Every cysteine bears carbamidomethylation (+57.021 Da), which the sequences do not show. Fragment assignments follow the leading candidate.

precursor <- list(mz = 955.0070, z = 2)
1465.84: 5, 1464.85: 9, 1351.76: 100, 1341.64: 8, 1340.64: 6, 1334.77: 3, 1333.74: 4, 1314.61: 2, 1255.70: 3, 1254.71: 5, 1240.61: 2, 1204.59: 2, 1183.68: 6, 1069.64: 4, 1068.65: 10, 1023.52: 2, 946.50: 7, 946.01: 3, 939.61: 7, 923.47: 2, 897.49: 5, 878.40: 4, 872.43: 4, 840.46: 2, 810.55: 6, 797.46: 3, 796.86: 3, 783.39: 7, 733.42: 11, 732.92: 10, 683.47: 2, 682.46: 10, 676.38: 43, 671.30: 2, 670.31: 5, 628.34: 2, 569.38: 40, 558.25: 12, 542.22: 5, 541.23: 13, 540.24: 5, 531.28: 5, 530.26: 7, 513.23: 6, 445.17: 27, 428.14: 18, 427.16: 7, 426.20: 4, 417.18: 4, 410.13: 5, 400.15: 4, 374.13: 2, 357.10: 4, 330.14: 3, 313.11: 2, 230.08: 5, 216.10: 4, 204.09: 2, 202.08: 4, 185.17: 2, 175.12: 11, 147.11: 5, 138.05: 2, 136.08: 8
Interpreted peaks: 175.12 y1, 569.38 y5, 682.46 y6, 810.55 y7, 939.61 y8, 1068.65 y9, 1183.68 y10, 1254.71 y11, 1351.76 y12, 676.38 y12 2+, 1464.85 y13, 732.92 y13 2+, 840.46 y16 2+, 897.49 y17 2+, 230.08 b2, 374.13 b4, 445.17 b5, 558.25 b6, 1340.64 b13, 1333.74 y12-H2O, 357.10 b4-NH3, 427.16 b5-H2O, 428.14 b5-NH3, 540.24 b6-H2O, 541.23 b6-NH3, 202.08 a2, 417.18 a5, 530.26 a6, 946.01 precursor-H2O 2+, 946.50 precursor-NH3 2+, 216.10 int(SGA), 330.14 int(NSGA), 733.42 y13 2+ M+1, 1341.64 b13 M+1
Assignment: DNSGALPADEEKIPALLR
Confidence: confident
Modifications: none; Precursor error: +2.2 ppm; Bonds covered: 13 of 17; Species: Nasonia vitripennis; Precursor neutral mass: 1907.999 Da

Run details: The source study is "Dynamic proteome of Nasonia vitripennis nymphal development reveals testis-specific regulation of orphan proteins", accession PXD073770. Taxonomy: Nasonia vitripennis. Proteins were cut into peptides with trypsin. Measurements were performed with Q Exactive HF as the instrument.